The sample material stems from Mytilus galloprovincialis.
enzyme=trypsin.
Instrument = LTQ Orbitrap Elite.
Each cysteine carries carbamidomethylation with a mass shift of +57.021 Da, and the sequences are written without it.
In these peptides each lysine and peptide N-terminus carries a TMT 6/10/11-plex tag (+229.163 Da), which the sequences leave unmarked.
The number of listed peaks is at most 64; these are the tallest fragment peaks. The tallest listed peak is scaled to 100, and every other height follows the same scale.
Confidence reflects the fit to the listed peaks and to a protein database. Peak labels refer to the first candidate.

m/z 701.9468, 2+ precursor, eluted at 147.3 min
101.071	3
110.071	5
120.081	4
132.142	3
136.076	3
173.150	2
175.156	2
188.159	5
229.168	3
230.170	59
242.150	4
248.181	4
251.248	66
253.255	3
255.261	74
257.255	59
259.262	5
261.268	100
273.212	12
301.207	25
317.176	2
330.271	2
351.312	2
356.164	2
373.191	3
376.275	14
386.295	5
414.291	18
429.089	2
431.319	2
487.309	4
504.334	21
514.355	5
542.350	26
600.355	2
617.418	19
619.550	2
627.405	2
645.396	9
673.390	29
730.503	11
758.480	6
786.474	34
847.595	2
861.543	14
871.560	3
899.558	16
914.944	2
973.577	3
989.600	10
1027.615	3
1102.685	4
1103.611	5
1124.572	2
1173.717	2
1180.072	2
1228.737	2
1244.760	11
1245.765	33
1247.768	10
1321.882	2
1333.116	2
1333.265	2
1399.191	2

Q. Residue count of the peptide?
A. 8 residues.

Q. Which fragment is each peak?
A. y1 +K 376.275, y2 +Q 504.334, y3 +I 617.418, y4 +L 730.503, y5 +M 861.543, y6 +Q 989.600, y7 +L 1102.685, b1 +A 301.207, b2 +L 414.291, b3 +Q 542.350, b4 +M 673.390, b5 +L 786.474, b6 +I 899.558, b7 +Q 1027.615, y2-NH3 487.309, a1 273.212, a2 386.295, a3 514.355, a4 645.396, a5 758.480, a6 871.560, LQM internal 373.191, Q immonium 101.071, cleaved tag 230.170

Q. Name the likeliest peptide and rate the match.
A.
  ALQMLIQK (0.99)